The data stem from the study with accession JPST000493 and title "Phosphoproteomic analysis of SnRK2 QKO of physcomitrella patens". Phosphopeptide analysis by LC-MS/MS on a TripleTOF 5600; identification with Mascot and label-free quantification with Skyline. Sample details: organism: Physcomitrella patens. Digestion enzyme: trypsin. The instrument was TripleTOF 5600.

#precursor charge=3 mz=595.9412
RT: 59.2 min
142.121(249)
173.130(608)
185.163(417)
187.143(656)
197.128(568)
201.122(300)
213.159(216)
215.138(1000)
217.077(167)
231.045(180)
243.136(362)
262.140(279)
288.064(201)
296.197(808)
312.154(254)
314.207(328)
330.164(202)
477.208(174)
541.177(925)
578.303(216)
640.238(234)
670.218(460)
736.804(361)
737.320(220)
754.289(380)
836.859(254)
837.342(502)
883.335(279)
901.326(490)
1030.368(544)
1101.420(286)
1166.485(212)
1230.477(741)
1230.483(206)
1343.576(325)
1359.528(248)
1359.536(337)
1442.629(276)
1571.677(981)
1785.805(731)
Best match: ITVIESLM(ox)NVC(gsh)DK (high, 90%)
Elemental formula: C72H124N18O28S3 | Calculated monoisotopic mass: 1784.7995 Da | Explained intensity: 67% | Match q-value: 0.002
Ions assigned: int TV-CO = 173.13; int VI-CO = 185.16; a2 = 187.14; b2-H2O = 197.13; int TV = 201.12; int VI = 213.16; b2 = 215.14; int IE = 243.14; y2 = 262.14; b3-H2O = 296.20; int IES-H2O = 312.15; b3 = 314.21; int IES = 330.16; y3 = 670.22; y10(2+) = 736.80; y12(2+) = 836.86; y5 = 883.34; y6 = 1030.37; y8-CH4SO = 1166.49; y8 = 1230.48; y9 = 1359.53; y11 = 1571.68; parent = 1785.81